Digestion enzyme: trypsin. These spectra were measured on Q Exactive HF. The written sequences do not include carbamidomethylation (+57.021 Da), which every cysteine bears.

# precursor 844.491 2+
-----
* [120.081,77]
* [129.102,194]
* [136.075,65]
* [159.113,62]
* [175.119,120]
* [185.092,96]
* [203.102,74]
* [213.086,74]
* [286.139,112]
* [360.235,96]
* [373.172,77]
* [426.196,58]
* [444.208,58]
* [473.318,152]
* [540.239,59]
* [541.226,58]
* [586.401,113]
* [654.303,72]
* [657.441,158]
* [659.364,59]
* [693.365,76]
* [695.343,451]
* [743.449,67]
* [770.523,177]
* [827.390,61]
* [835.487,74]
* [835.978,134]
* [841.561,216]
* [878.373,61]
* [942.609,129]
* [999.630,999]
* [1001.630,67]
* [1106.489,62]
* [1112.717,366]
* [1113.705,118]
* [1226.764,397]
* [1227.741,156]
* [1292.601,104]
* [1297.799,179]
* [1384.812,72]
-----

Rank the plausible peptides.
- TTTSANLGTALAILGKR [0.99]

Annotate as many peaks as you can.
y_1 175.119, b_2-H2O 185.092, b_2 203.102, b_3-H2O 286.139, y_3 360.235, b_4-H2O 373.172, b_5-H2O 444.208, y_4 473.318, y_5 586.401, y_6 657.441, y_7 770.523, precursor-H2O++ 835.487, precursor-NH3++ 835.978, y_8 841.561, y_9 942.609, y_10 999.630, y_11 1112.717, y_12 1226.764, y_13 1297.799, y_14 1384.812

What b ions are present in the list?
b2.

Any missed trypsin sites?
1; cleavage was missed after K16.

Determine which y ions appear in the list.
y1, y3, y4, y5, y6, y7, y8, y9, y10, y11, y12, y13 and y14.

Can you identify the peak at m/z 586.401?
The signal at m/z 586.401 is annotated y_5: the last 5 residues (ILGKR), charge 1+.